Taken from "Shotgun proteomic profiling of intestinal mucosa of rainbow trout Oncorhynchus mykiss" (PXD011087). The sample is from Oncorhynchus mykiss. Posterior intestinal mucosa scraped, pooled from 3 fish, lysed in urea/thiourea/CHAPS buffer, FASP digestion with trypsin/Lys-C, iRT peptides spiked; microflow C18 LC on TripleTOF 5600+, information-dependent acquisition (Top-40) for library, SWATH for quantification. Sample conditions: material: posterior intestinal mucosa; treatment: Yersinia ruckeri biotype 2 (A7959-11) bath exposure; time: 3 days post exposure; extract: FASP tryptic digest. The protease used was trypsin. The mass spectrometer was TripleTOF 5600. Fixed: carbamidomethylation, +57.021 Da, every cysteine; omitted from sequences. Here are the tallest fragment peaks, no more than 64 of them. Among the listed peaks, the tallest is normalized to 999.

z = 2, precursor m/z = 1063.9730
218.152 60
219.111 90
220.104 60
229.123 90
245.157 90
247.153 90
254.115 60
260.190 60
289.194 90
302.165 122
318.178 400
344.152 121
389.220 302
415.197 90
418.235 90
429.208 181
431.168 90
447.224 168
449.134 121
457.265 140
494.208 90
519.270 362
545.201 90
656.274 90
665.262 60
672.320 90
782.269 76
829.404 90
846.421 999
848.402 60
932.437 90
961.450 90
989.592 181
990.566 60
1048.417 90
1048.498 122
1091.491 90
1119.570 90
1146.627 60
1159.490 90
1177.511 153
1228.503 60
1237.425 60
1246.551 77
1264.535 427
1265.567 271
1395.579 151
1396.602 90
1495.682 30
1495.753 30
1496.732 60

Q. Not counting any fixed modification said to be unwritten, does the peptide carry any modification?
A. No reportable modification.

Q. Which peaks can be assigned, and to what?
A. {"218.152": "y2", "219.111": "internal FA", "318.178": "b3", "389.220": "b4", "418.235": "y4", "447.224": "internal FALD", "449.134": "internal DDMS", "519.270": "y5", "829.404": "y8-NH3", "846.421": "y8", "961.450": "y9", "1048.498": "y10", "1159.490": "y11-H2O", "1177.511": "y11", "1246.551": "y12-H2O", "1264.535": "y12", "1395.579": "y13"}

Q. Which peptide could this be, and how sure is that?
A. AVFALDDMSESDPTETEAAK [near certain, 99%]

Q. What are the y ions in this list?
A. y2, y4, y5, y8, y9, y10, y11, y12 and y13.

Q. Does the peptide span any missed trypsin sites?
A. No site was missed.

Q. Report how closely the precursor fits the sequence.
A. The theoretical m/z is 1063.9753, which gives an error of -2.2 ppm.